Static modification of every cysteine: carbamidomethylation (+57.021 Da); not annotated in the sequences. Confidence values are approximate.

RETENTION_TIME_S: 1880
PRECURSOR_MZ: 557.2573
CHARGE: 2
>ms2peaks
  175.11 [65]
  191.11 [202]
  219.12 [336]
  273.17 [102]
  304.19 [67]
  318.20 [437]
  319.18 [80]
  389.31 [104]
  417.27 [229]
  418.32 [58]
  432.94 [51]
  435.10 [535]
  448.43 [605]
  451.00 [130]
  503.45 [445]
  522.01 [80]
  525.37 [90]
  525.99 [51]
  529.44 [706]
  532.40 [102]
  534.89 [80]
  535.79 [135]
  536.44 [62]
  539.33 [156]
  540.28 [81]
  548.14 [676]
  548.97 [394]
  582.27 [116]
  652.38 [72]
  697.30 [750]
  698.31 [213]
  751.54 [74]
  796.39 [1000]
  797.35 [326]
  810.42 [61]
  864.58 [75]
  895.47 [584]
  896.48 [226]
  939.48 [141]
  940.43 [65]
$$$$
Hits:
- AFVVDM[Oxidation]MER [medium]
- AFVVDMM[Oxidation]ER [very low]
Same sequence; the site is what is uncertain.
Neutral mass: 1112.500 Da
Peaks accounted for, assuming the first: {"796.39": "y(6)", "697.30": "y(5)", "548.14": "p-H2O++", "448.43": "y(7)++", "895.47": "y(7)", "435.10": "y(3)", "318.20": "b(3)", "219.12": "b(2)", "797.35": "y(6) isotope", "417.27": "b(4)", "896.48": "y(7) isotope", "698.31": "y(5) isotope", "191.11": "a(2)", "939.48": "b(8)", "582.27": "y(4)", "389.31": "a(4)", "532.40": "b(5)", "522.01": "y(8)++", "304.19": "y(2)", "175.11": "y(1)", "940.43": "b(8) isotope", "810.42": "b(7)", "418.32": "b(4) isotope"}

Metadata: Experimental condition: run type: standard; material: synthetic tryptic peptide pool. Measured on Orbitrap Fusion ETD (CID). Fragments were measured at unit resolution, so match them within 0.5 m/z. The peptides are synthetic standards.